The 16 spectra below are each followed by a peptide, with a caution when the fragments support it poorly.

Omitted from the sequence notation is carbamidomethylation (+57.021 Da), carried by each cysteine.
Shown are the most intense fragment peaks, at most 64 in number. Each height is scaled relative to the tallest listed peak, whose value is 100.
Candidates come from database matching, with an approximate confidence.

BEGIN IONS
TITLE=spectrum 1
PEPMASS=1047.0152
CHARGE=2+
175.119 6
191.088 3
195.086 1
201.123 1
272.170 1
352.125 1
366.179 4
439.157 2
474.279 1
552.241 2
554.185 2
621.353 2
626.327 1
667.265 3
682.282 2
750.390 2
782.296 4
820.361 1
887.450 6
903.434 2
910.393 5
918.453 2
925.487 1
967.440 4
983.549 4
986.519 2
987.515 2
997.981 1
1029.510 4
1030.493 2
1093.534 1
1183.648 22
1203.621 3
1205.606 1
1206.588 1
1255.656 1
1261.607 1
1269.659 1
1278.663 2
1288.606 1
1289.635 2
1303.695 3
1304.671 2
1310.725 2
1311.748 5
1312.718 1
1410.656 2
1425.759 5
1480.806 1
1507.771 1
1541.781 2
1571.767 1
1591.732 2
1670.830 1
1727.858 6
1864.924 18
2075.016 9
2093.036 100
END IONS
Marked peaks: 175.119 is y1, 201.123 is a2, 366.179 is b3, 474.279 is y3, 552.241 is b5, 621.353 is y4, 667.265 is b6, 750.390 is y5, 782.296 is b7, 887.450 is y6, 910.393 is b8, 986.519 is y7, 987.515 is y7 13C, 1310.725 is y10, 1425.759 is y11
First choice: VEHGEDDKPVVHEFWLR at M+1
Probability: 99%
Calculated monoisotopic mass: 2091.0174 Da
Precursor neutral mass: 2092.016 Da (M+1 peak)

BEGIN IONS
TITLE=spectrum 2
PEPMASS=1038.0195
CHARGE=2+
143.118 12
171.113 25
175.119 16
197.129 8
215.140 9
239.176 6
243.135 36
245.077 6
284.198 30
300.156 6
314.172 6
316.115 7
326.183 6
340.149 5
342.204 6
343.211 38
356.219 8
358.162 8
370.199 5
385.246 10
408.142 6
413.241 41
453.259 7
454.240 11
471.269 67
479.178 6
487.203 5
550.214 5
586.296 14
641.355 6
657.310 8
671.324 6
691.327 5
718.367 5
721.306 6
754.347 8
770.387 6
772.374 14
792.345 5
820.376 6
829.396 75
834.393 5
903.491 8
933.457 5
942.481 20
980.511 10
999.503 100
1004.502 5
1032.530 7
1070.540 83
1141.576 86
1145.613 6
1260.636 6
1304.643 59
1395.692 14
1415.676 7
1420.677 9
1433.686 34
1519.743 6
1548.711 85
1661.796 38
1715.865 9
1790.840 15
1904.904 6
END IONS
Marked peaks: 143.118 is a2, 171.113 is b2, 175.119 is y1, 215.140 is int. LE-CO, 243.135 is int. LE, 245.077 is int. DE, 284.198 is b3, 326.183 is y3-NH3, 340.149 is int. EID-H2O, 342.204 is int. VLE, 343.211 is y3, 356.219 is int. LEI, 358.162 is int. EID, 385.246 is a4, 408.142 is int. DEY, 413.241 is b4, 453.259 is y4-H2O, 454.240 is y4-NH3, 471.269 is y4, 479.178 is int. DEYA, 487.203 is int. EIDE, 586.296 is y5, 641.355 is b6, 772.374 is y6, 829.396 is y7, 933.457 is b8, 942.481 is y8, 999.503 is y9, 1004.502 is b9, 1070.540 is y10, 1141.576 is y11, 1304.643 is y12, 1415.676 is y13-H2O, 1433.686 is y13, 1548.711 is y14, 1661.796 is y15, 1790.840 is y16
First choice: AVLEIDEYAAGLGWDQPAR at M+1
Probability: 99%
Calculated monoisotopic mass: 2073.0167 Da
Precursor neutral mass: 2074.024 Da (M+1 peak)

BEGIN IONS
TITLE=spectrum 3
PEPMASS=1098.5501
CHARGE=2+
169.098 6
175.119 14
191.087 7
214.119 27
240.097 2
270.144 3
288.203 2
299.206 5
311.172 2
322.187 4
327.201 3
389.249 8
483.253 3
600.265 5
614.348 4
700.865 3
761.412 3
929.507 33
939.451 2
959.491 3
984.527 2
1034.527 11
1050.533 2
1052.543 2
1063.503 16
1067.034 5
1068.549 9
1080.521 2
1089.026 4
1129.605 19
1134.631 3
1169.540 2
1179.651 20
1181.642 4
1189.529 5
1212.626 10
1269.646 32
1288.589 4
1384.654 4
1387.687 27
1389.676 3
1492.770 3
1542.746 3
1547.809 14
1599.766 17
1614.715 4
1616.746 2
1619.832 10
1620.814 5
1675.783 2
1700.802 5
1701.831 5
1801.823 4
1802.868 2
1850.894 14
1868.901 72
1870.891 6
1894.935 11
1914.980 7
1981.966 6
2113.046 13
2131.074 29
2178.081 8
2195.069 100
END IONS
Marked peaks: 175.119 is y1, 214.119 is b3, 270.144 is int. PAT, 288.203 is y2, 299.206 is a4, 327.201 is b4, 389.249 is y3, 761.412 is y7, 929.507 is y9, 1052.543 is a13, 1080.521 is b13, 1212.626 is y12, 1269.646 is y13, 1384.654 is y14, 1542.746 is y16, 1599.766 is y17, 1700.802 is y18, 1850.894 is y20-H2O, 1868.901 is y20, 1981.966 is y21
First choice: AAALPATGGTDGPGEPASAVDTLR at M+1
Probability: 99%
Calculated monoisotopic mass: 2194.0866 Da
Precursor neutral mass: 2195.086 Da (M+1 peak)

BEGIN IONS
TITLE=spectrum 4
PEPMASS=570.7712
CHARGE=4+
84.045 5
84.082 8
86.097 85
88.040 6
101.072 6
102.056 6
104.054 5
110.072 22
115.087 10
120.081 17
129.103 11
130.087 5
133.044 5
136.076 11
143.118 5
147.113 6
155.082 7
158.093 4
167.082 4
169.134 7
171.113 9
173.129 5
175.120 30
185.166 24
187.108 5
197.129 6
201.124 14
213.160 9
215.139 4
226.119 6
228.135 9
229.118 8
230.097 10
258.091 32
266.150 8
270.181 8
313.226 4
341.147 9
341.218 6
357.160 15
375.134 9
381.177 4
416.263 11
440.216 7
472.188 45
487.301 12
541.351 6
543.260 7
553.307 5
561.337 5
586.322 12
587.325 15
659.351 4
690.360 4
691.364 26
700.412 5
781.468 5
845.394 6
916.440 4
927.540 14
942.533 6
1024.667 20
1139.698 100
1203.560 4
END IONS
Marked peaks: 84.045 is imm E-H2O, 86.097 is imm L/I, 88.040 is a1, 102.056 is imm E, 110.072 is imm H, 120.081 is imm F, 158.093 is y1-NH3, 175.120 is y1, 416.263 is y4, 487.301 is y5, 659.351 is y7, 845.394 is b8, 916.440 is b9, 1203.560 is b12-H2O
First choice: N[+0.9840]GEGVHHIAFGTADVDGDAGAIR
Probability: 85%
Not ruled out: other - 15%
Calculated monoisotopic mass: 2279.0567 Da
Precursor error: -0.4 ppm
Precursor neutral mass: 2279.056 Da

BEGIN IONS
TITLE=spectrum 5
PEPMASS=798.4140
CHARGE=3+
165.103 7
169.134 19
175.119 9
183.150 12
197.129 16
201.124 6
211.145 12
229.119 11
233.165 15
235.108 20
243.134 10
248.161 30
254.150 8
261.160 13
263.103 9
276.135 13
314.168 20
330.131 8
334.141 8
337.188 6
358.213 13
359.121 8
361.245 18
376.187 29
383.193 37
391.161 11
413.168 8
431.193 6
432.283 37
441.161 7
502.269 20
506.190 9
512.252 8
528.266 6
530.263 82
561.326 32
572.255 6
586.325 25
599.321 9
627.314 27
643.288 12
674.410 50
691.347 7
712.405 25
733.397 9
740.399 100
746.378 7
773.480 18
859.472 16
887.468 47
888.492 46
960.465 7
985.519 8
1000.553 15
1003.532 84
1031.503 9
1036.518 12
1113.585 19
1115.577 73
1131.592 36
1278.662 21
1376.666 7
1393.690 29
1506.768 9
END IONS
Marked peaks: 169.134 is a2, 183.150 is int. PI-CO, 197.129 is b2, 201.124 is int. LD-CO, 211.145 is int. PI, 229.119 is int. LD, 233.165 is int. IF-CO, 235.108 is int. DF-CO, 243.134 is int. LE, 248.161 is y2, 254.150 is b3, 261.160 is int. IF, 263.103 is int. DF, 276.135 is int. FQ, 330.131 is int. DDV, 334.141 is int. GEF, 358.213 is int. FPI, 359.121 is int. QDD, 361.245 is y3, 376.187 is int. FLD, 383.193 is b4, 391.161 is int. DFQ, 431.193 is int. GEFP, 432.283 is y4, 502.269 is y9++, 506.190 is int. DFQD, 512.252 is b5-H2O, 530.263 is b5, 561.326 is y5, 586.325 is int. PIFLD, 599.321 is a6, 627.314 is b6, 674.410 is y6, 712.405 is a7, 733.397 is int. PIFLDF, 740.399 is b7, 773.480 is y7, 859.472 is a8, 887.468 is b8, 985.519 is y9-H2O, 1000.553 is b9, 1003.532 is y9, 1113.585 is y10-H2O, 1115.577 is b10, 1131.592 is y10, 1278.662 is y11, 1376.666 is y12-NH3, 1393.690 is y12, 1506.768 is y13
First choice: PVGEFPIFLDFQDDVLEALTK
Probability: 99%
Calculated monoisotopic mass: 2392.2202 Da
Precursor error: -0.0 ppm
Precursor neutral mass: 2392.220 Da

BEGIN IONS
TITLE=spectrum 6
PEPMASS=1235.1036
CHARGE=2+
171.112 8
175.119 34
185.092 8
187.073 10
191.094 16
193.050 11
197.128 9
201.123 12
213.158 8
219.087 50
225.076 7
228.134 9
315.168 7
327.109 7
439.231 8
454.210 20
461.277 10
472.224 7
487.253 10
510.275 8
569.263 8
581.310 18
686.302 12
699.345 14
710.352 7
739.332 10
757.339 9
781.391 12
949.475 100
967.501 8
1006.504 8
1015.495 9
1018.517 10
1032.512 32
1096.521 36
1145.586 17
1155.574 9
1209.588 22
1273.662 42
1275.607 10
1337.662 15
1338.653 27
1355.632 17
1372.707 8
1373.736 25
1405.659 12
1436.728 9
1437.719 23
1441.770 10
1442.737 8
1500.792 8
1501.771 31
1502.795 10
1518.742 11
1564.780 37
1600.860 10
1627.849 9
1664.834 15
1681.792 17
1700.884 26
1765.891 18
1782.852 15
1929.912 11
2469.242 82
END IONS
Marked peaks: 175.119 is y1, 187.073 is b2, 439.231 is y3, 472.224 is int. PSWT, 510.275 is y4, 581.310 is y5, 686.302 is b6-H2O, 710.352 is y6, 781.391 is y7, 949.475 is y9, 967.501 is y17-NH3++, 1032.512 is y10-CH4SO, 1096.521 is y10, 1209.588 is y11, 1273.662 is y12-CH4SO, 1337.662 is y12, 1372.707 is b12, 1436.728 is y13, 1437.719 is y13 13C, 1500.792 is y14-CH4SO, 1564.780 is y14
First choice: GEFPSWTVQVQIM[+15.9949]PAAEAATYR at M+1
Probability: 98%
Calculated monoisotopic mass: 2467.1842 Da
Precursor neutral mass: 2468.193 Da (M+1 peak)

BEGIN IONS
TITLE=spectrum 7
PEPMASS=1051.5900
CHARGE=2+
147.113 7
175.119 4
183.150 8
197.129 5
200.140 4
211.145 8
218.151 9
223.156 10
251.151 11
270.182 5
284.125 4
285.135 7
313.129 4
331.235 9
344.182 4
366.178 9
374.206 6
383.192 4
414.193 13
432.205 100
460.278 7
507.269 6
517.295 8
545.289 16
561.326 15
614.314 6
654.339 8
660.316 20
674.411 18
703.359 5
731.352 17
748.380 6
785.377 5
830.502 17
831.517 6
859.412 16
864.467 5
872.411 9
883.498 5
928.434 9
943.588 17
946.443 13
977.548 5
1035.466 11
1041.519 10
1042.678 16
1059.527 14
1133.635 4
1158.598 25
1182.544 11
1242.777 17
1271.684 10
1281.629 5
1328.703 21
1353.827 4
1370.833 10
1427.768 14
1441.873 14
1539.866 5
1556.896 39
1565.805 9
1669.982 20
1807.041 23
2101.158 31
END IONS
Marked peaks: 147.113 is y1, 200.140 is y2-H2O, 218.151 is y2, 223.156 is int. HI-CO, 251.151 is int. HI, 270.182 is int. VLG, 285.135 is int. FH, 331.235 is y3, 344.182 is int. LTE, 366.178 is int. HID, 414.193 is b3-H2O, 432.205 is b3, 460.278 is y4, 517.295 is a4, 545.289 is b4, 561.326 is y5, 660.316 is b5, 674.411 is y6, 703.359 is a6, 731.352 is b6, 830.502 is y8, 859.412 is b7, 928.434 is b8-H2O, 943.588 is y9, 946.443 is b8, 1041.519 is b9-H2O, 1059.527 is b9, 1158.598 is b10, 1242.777 is y12, 1271.684 is b11, 1328.703 is b12, 1370.833 is y13, 1427.768 is b13, 1441.873 is y14, 1539.866 is y15-NH3, 1556.896 is y15, 1669.982 is y16, 1807.041 is y17
First choice: FFHIDAQSIVLGVLTELAK at M+1
Probability: 99%
Calculated monoisotopic mass: 2100.1619 Da
Precursor neutral mass: 2101.165 Da (M+1 peak)

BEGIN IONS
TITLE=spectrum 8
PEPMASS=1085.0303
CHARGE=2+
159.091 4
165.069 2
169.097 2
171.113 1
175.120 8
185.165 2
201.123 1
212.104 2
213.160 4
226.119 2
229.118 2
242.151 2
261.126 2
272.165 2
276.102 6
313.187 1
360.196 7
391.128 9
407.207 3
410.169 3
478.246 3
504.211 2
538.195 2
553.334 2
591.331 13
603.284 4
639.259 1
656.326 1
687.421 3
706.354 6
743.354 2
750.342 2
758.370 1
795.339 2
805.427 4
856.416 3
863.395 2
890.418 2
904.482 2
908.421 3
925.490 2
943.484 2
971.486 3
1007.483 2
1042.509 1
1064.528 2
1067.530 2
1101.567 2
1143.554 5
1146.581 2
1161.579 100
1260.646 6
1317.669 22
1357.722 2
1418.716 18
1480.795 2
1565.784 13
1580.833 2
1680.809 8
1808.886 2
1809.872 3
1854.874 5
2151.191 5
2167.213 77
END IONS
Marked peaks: 175.120 is y1, 185.165 is a2, 201.123 is int. DL-CO, 213.160 is b2, 229.118 is int. DL, 261.126 is int. IM[+15.9949], 276.102 is int. M[+15.9949]Q, 360.196 is b3, 391.128 is int. M[+15.9949]QD, 407.207 is y3, 478.246 is y4, 504.211 is int. IM[+15.9949]QD, 538.195 is int. M[+15.9949]QDF, 591.331 is y5, 603.284 is b5, 706.354 is y6, 805.427 is y7, 890.418 is b8-H2O, 908.421 is b8, 1007.483 is b9, 1064.528 is y9, 1161.579 is y10, 1260.646 is y11, 1317.669 is y12, 1418.716 is y13, 1565.784 is y14, 1680.809 is y15, 1808.886 is y16
First choice: VIM[+15.9949]QDFTGVPCVVDLATMR at M+1
Probability: 99%
Calculated monoisotopic mass: 2167.0476 Da
Precursor neutral mass: 2168.046 Da (M+1 peak)

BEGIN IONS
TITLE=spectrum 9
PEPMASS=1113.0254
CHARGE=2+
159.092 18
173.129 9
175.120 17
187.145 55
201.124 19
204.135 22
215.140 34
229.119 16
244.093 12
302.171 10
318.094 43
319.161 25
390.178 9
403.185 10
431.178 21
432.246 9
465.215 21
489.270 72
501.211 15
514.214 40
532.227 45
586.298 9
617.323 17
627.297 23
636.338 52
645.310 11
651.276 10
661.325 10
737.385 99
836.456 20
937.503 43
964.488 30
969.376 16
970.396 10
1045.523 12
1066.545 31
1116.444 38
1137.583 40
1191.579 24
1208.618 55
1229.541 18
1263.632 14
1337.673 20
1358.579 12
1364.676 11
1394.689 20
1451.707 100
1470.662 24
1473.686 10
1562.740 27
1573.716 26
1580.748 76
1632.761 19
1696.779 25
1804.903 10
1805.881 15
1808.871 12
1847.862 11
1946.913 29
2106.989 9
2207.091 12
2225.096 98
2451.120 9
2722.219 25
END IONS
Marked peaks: 173.129 is int. LS-CO, 187.145 is a2, 201.124 is int. LS, 204.135 is y2, 215.140 is b2, 229.119 is int. DI, 244.093 is int. EGG, 302.171 is b3, 318.094 is int. SDD, 319.161 is y3, 431.178 is int. LSDD, 432.246 is y4, 489.270 is y5, 514.214 is b5-H2O, 532.227 is b5, 627.297 is b6-H2O, 636.338 is y6, 645.310 is b6, 737.385 is y7, 836.456 is y8, 937.503 is y9, 1066.545 is y10, 1137.583 is y11, 1208.618 is y12, 1337.673 is y13, 1394.689 is y14, 1451.707 is y15, 1470.662 is b15-H2O, 1562.740 is y16-H2O, 1580.748 is y16, 1808.871 is y18, 2106.989 is y21-NH3
First choice: TLSDDIEGGEAAETVTFGLDGK
Probability: 99%
Calculated monoisotopic mass: 2224.0383 Da
Precursor error: -0.9 ppm
Precursor neutral mass: 2224.036 Da
Peptide ends: one end was not made by the enzyme

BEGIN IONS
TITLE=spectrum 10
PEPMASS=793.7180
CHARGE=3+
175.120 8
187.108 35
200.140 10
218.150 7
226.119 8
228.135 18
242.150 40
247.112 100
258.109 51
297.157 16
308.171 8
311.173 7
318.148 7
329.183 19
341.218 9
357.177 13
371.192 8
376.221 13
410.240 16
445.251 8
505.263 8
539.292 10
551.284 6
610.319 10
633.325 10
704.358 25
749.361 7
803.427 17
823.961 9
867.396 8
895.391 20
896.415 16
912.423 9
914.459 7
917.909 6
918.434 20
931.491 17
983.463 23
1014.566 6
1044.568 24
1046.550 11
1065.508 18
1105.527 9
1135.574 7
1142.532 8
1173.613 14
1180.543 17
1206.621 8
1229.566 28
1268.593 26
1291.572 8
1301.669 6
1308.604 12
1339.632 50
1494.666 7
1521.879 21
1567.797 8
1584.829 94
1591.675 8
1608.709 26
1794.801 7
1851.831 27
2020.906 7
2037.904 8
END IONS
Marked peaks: 200.140 is y2-H2O, 218.150 is y2, 242.150 is b3, 341.218 is b4, 376.221 is y4, 410.240 is b5-H2O, 539.292 is y5, 610.319 is y6, 917.909 is y18-NH3++, 918.434 is y9, 1065.508 is y10, 1180.543 is y11, 1291.572 is y12-NH3, 1308.604 is y12, 1494.666 is y14, 1591.675 is y15-NH3, 1608.709 is y15, 1794.801 is y17, 1851.831 is y18, 2020.906 is y20-NH3, 2037.904 is y20
First choice: GAIVSVGSVNGEQDFGNHAYSAAK at M+1
Probability: 99%
Calculated monoisotopic mass: 2377.1299 Da
Precursor neutral mass: 2378.132 Da (M+1 peak)

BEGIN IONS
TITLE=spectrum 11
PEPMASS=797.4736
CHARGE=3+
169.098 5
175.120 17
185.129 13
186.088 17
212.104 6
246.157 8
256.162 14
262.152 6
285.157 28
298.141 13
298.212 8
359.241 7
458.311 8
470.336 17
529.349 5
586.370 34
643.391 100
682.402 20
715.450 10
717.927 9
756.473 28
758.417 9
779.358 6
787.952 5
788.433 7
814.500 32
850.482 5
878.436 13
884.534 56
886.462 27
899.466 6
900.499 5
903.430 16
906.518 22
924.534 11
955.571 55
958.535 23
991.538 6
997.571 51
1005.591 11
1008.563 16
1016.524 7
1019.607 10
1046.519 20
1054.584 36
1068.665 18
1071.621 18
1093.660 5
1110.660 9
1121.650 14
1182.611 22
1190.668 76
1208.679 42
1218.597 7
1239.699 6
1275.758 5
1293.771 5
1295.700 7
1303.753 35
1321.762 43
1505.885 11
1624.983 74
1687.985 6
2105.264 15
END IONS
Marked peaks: 169.098 is int. PA, 175.120 is y1, 185.129 is int. AL, 186.088 is b2, 246.157 is y2, 285.157 is b3, 298.212 is int. LLA, 359.241 is y3, 458.311 is y4, 529.349 is y5, 586.370 is y6, 643.391 is y7, 682.402 is b7, 717.927 is b15++, 756.473 is y8, 884.534 is y10, 955.571 is y11, 991.538 is b11-NH3, 1008.563 is b11, 1068.665 is y12, 1093.660 is y24-H2O++, 1121.650 is b12, 1190.668 is b13-H2O, 1208.679 is b13, 1293.771 is a14, 1303.753 is b14-H2O, 1321.762 is b14, 1505.885 is b16, 2105.264 is y23
First choice: NAVGALRPAGTLSLLAAGLGGAVLAR at M+1
Probability: 99%
Calculated monoisotopic mass: 2388.3965 Da
Precursor neutral mass: 2389.399 Da (M+1 peak)

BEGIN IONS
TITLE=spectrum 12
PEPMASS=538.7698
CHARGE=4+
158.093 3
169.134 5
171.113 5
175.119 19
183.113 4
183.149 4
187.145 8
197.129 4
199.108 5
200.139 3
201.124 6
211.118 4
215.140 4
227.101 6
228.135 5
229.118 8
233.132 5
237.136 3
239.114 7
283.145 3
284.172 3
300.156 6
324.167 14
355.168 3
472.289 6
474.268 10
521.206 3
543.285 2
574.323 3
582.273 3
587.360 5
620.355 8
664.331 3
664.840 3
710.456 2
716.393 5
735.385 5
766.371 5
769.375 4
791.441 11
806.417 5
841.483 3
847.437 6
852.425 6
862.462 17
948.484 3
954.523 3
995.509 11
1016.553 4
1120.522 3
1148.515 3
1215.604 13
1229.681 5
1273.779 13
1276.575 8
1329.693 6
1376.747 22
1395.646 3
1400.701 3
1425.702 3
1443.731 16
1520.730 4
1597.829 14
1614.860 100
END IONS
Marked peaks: 158.093 is y1-NH3, 175.119 is y1, 474.268 is y4, 587.360 is y5, 769.375 is y14++, 791.441 is y7, 862.462 is y8, 1400.701 is y13, 1520.730 is y14-NH3
First choice: AAPEVFHTNEGHAGFLGLER
Probability: 90%
Calculated monoisotopic mass: 2151.0498 Da
Precursor error: +0.2 ppm
Precursor neutral mass: 2151.050 Da
Peptide ends: one end was not made by the enzyme

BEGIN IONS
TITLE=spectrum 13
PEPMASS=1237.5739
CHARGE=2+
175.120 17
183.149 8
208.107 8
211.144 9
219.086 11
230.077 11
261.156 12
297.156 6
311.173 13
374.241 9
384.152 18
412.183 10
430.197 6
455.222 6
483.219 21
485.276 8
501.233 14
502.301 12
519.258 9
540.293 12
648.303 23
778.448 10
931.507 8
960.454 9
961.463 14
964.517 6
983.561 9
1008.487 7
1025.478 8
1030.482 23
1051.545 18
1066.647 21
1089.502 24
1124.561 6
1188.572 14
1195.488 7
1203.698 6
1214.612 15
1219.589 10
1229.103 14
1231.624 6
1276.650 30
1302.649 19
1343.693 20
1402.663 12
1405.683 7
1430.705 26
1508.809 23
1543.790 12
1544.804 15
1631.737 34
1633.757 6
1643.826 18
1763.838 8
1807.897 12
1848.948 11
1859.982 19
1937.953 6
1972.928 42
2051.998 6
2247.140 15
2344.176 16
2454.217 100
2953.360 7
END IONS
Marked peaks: 230.077 is b3, 261.156 is y2, 374.241 is y3, 412.183 is b5-H2O, 430.197 is b5, 483.219 is b6-H2O, 485.276 is y4-NH3, 501.233 is b6, 502.301 is y4, 778.448 is y6, 964.517 is y8, 1051.545 is y9, 1214.612 is y10, 1402.663 is y12, 1631.737 is y15, 1972.928 is y18
First choice: DGGVTAPLMGGDGMYSADYIQLNK at M+1
Probability: 99%
Calculated monoisotopic mass: 2472.1301 Da
Precursor neutral mass: 2473.133 Da (M+1 peak)

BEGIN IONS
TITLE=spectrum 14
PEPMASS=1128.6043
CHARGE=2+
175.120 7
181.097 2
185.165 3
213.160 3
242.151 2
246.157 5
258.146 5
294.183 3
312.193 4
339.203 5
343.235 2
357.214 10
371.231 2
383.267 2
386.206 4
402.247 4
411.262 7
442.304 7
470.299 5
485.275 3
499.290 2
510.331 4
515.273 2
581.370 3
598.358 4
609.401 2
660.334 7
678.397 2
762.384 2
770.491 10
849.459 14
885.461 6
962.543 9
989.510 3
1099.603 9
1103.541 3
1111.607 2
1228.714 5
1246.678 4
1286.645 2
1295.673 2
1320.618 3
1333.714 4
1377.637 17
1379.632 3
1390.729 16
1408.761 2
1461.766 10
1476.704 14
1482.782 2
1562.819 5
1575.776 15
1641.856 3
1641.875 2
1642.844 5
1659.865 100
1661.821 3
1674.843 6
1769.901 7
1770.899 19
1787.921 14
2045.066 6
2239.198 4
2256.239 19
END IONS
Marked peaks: 175.120 is y1, 246.157 is y2, 510.331 is int. PTLVV, 581.370 is b6, 609.401 is int. PTLVVV, 660.334 is y6, 885.461 is y17-H2O++, 989.510 is y9, 1320.618 is y12, 1377.637 is y13, 1476.704 is y14, 1575.776 is y15, 1674.843 is y16, 1769.901 is y17-H2O, 1770.899 is y17-NH3, 1787.921 is y17
First choice: IGVPTLVVVGSEDQ[+0.9840]VTPTTDAR at M+1
Probability: 60%
Not ruled out: other - 40%
Precursor neutral mass: 2255.194 Da (M+1 peak)

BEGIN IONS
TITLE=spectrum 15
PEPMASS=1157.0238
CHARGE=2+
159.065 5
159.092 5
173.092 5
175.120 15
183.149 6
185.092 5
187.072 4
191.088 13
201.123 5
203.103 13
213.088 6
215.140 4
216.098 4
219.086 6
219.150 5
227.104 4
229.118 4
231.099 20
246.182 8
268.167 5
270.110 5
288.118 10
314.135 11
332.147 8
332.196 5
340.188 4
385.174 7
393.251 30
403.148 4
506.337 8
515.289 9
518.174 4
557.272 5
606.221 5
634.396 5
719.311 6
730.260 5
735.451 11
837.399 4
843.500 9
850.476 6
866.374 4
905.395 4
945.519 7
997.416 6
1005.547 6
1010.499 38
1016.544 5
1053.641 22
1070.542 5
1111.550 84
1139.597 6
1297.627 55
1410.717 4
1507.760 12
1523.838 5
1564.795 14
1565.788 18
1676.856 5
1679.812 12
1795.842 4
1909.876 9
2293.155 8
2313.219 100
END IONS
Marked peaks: 159.092 is imm W, 173.092 is int. TA, 187.072 is int. AD, 203.103 is a2, 213.088 is b2-H2O, 231.099 is b2, 246.182 is y2, 268.167 is int. GPL, 270.110 is int. DGP, 288.118 is int. TAD, 314.135 is b3-H2O, 332.147 is b3, 385.174 is b4-H2O, 393.251 is y3, 403.148 is int. TADD, 506.337 is y4, 634.396 is y5, 730.260 is b7-H2O, 735.451 is y6, 850.476 is y7, 997.416 is b10-H2O, 1010.499 is y8, 1111.550 is y9, 1297.627 is y10, 1410.717 is y11, 1507.760 is y12, 1564.795 is y13, 1565.788 is y13 13C, 1679.812 is y14, 1909.876 is y16
First choice: TETADDDGPLWTCDTQIFVK at M+1
Probability: 99%
Calculated monoisotopic mass: 2311.0314 Da
Precursor neutral mass: 2312.033 Da (M+1 peak)

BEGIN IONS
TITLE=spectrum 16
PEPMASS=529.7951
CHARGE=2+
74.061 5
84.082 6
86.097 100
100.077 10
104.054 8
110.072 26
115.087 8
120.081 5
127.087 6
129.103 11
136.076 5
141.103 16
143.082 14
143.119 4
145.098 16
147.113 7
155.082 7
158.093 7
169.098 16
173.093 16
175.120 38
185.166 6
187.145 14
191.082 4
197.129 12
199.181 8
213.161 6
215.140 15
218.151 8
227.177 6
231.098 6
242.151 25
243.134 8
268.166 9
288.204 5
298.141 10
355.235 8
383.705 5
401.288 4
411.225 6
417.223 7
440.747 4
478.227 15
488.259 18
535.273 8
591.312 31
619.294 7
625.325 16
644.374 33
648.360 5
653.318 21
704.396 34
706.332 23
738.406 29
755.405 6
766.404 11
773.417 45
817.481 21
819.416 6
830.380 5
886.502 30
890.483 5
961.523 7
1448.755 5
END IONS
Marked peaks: 74.061 is imm T, 84.082 is imm K-NH3, 86.097 is imm L/I, 129.103 is y1-H2O, 141.103 is a2, 147.113 is y1, 169.098 is b2, 218.151 is y2, 298.141 is b3, 411.225 is b4, 535.273 is y5, 648.360 is y6, 890.483 is y8, 961.523 is y9
First choice: PAELITTDAK
Probability: 80%
Not ruled out: other - 20%
Precursor neutral mass: 1057.576 Da

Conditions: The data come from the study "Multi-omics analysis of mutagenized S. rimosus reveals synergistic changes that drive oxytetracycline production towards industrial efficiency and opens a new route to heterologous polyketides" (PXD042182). Biological source: Streptomyces rimosus subsp. rimosus. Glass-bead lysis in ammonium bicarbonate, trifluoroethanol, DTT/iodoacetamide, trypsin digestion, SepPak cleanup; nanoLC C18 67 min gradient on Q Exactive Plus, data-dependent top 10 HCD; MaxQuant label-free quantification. The protease here was trypsin. Charge deconvolution was applied to those fragments whose charge was readable.